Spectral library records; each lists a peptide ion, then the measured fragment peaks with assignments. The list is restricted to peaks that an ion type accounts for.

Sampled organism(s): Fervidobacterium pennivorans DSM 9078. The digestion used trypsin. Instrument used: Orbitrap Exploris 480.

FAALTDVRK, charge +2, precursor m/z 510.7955
```
	120.081 / 100 F immonium
	129.102 / 47 y1-H2O
	130.086 / 5 y1-NH3
	143.081 / 5 int. AA
	147.113 / 8 y1
	157.133 / 13 int. AL-CO
	185.128 / 8 int. AL
	191.118 / 58 a2
	215.139 / 5 int. LT
	219.113 / 74 b2
	262.151 / 5 a3
	290.151 / 34 b3
	366.223 / 10 y6^2+
	401.742 / 9 y7^2+
	402.284 / 46 y3
	437.264 / 4 y8^2+
	517.307 / 15 y4
	618.356 / 48 y5
	731.449 / 27 y6
	802.475 / 61 y7
	873.513 / 16 y8
```
Est. probability: 0.99

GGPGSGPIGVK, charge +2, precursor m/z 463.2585
```
	129.102 / 100 y1-H2O
	130.086 / 27 y1-NH3
	147.113 / 46 y1
	184.108 / 13 a3
	242.115 / 6 int. PGS
	303.203 / 15 y3
	338.146 / 7 b5-H2O
	397.232 / 14 y9-H2O^2+
	406.237 / 65 y9^2+
	513.336 / 5 y5
	570.357 / 19 y6
	657.394 / 25 y7
	714.414 / 64 y8
```
Est. probability: 0.99

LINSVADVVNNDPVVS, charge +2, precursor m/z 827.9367
```
	199.179 / 100 a2
	205.118 / 72 y2
	227.175 / 69 b2
	283.141 / 41 int. NSV-H2O
	296.197 / 63 int. PVV
	301.151 / 23 int. NSV
	312.154 / 31 int. DPV
	341.218 / 63 b3
	344.118 / 45 int. NND
	372.189 / 24 int. NSVA
	401.238 / 50 y4
	410.239 / 49 b4-H2O
	428.253 / 33 b4
	441.171 / 22 int. NNDP
	443.189 / 65 int. VNND
	509.304 / 45 b5-H2O
	527.317 / 33 b5
	696.357 / 33 b7-NH3
	713.382 / 33 b7
	795.420 / 27 b8-NH3
	812.444 / 51 b8
	883.529 / 61 a9
	911.519 / 26 b9
	1237.599 / 34 b12-NH3
	1254.622 / 33 b12
```
Est. probability: 0.99

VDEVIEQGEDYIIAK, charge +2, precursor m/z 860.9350
```
	129.103 / 43 y1-H2O
	130.087 / 8 y1-NH3
	136.076 / 14 Y immonium
	147.113 / 19 y1
	157.134 / 10 int. IA-CO
	185.129 / 19 int. IA
	186.088 / 9 int. QG
	187.109 / 12 a2
	201.124 / 10 y2-NH3
	215.103 / 43 b2
	218.150 / 20 y2
	229.118 / 9 int. EV
	243.135 / 10 int. IE
	245.078 / 19 int. DE
	331.235 / 14 y3
	344.146 / 100 b3
	415.221 / 15 a4
	443.214 / 31 b4
	444.317 / 7 y4
	457.230 / 11 int. DEVI
	908.473 / 30 y8
	1019.499 / 18 y9-NH3
	1036.534 / 15 y9
	1165.577 / 39 y10
	1278.660 / 30 y11
```
Est. probability: 0.99

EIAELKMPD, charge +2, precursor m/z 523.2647
```
	215.139 / 100 a2
	225.124 / 9 b2-H2O
	231.097 / 61 y2
	243.134 / 18 b2
	296.159 / 10 b3-H2O
	314.172 / 14 b3
	362.137 / 16 y3
	373.225 / 11 int. LKM
	425.200 / 8 b4-H2O
	442.267 / 8 int. AELK
	490.232 / 10 y4
	502.269 / 11 int. ELKM
	538.290 / 6 b5-H2O
	556.294 / 5 b5
	603.314 / 11 y5
	797.423 / 9 b7-H2O
```
Est. probability: 0.99

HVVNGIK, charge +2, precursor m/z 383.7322
```
	129.102 / 70 y1-H2O
	130.086 / 32 y1-NH3
	147.113 / 42 y1
	209.140 / 100 a2
	237.135 / 39 b2
	260.197 / 7 y2
	530.329 / 96 y5
	629.398 / 97 y6
```
Est. probability: 0.90